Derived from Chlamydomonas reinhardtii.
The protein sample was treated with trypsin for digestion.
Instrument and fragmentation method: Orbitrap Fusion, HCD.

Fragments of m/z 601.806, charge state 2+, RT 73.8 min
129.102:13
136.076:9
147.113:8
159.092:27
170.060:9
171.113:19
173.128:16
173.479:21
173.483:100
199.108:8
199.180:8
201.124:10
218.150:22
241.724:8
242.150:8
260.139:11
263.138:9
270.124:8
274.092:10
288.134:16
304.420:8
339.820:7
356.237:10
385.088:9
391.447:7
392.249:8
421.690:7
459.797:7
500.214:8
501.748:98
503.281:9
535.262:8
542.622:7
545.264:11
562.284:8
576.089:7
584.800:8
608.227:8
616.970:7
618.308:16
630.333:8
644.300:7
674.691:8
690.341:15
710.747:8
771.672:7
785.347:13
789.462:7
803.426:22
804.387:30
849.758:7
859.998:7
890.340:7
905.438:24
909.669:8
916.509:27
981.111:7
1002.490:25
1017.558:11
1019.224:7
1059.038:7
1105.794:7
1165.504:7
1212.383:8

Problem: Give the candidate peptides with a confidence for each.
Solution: ISPTWDGLDAK
Estimated probability: 99%

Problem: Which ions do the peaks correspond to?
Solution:
y1	147.113
y2	218.150
y5	503.281
y6	618.308
y7	804.387
y8	905.438
y9	1002.490
y9++	501.748
y10++	545.264
b2	201.124
y1-H2O	129.102
a2	173.128
int PTWD	500.214
Imm-W	159.092

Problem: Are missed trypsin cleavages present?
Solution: None present.

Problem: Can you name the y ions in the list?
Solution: y1, y2, y5, y6, y7, y8, y9 and y10.

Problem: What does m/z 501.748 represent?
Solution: m/z 501.748 corresponds to y9++, i.e. the last 9 residues (PTWDGLDAK), charge 2+.